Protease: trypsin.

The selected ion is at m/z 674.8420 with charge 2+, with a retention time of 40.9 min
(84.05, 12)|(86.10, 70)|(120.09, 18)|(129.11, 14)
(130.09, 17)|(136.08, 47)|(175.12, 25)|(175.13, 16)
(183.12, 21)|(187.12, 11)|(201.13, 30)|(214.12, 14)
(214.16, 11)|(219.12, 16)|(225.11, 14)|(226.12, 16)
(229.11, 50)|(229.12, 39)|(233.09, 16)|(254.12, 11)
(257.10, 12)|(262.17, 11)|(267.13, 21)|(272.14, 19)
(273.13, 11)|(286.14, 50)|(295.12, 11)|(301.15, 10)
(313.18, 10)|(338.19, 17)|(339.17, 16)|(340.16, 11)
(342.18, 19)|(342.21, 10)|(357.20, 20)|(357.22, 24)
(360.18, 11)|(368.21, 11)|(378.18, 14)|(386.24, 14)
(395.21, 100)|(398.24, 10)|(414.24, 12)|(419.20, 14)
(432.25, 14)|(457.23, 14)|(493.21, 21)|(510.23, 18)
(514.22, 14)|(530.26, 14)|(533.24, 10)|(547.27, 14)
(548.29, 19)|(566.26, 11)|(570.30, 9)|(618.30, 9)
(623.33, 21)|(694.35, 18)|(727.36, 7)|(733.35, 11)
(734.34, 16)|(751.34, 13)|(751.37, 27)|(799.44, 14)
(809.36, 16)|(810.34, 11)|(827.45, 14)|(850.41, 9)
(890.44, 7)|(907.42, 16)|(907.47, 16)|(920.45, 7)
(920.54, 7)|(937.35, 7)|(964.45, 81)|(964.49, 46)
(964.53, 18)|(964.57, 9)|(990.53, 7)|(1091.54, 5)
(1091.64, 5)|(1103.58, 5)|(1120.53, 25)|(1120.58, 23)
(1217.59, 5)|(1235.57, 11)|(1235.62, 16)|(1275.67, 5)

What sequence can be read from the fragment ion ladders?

The 2+ precursor at m/z 674.8420 corresponds to a neutral mass of 1347.669 Da.

For the y series, read from the C-terminus and start from water plus a proton (19.018):
y1 175.12: +156.10 = R
y2 338.19: +163.07 = Y
y3 395.21: +57.02 = G
y4 510.23: +115.02 = a gap consistent with D
y5 623.33: +113.10 = L/I
y6 751.37: +128.04 = Q
y ion 907.47: +156.10 = possibly R, or G + V (order not shown)
y ion 964.49: +57.02 = G
y ion 1120.58: +156.09 = possibly R, or G + V (order not shown)
y ion 1235.62: +115.04 = D
From the final y ion to the whole peptide (MH+): 113.06 = L/I

For the b series, read from the N-terminus and start from a proton (1.007):
b2 229.12: +228.11 = possibly D + L/I, or E + V, or M + P (order not shown)
b3 286.14: +57.02 = G

Across the two ladders, b 286.14 to the complement of y 964.49: 99.05 = V

Together the steps give LDGVG{156.10}QL{115.02}GYR, with each open stretch written as its mass. L stands for leucine or isoleucine, which have the same mass.

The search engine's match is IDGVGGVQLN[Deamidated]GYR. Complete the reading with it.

156.10 = GV (calculated 156.090)
115.02 = N[Deamidated] (calculated 115.027)
The whole peptide comes to 1347.678 Da, against 1347.669 measured.

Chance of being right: 99%
Annotated peaks: [(395.21, "y3"), (286.14, "b3"), (964.49, "y9"), (229.12, "b2"), (201.13, "a2"), (751.37, "y6"), (175.12, "y1"), (1120.58, "y11"), (623.33, "y5"), (493.21, "y4-NH3"), (342.18, "GGVQ internal"), (510.23, "y4"), (338.19, "y2"), (734.34, "y6-NH3"), (907.47, "y8"), (1235.62, "y12"), (378.18, "y3-NH3"), (214.12, "GVG internal"), (398.24, "GVQL internal"), (618.30, "y12(2+)"), (850.41, "y7"), (890.44, "y8-NH3"), (1217.59, "y12-H2O"), (1103.58, "y11-NH3")]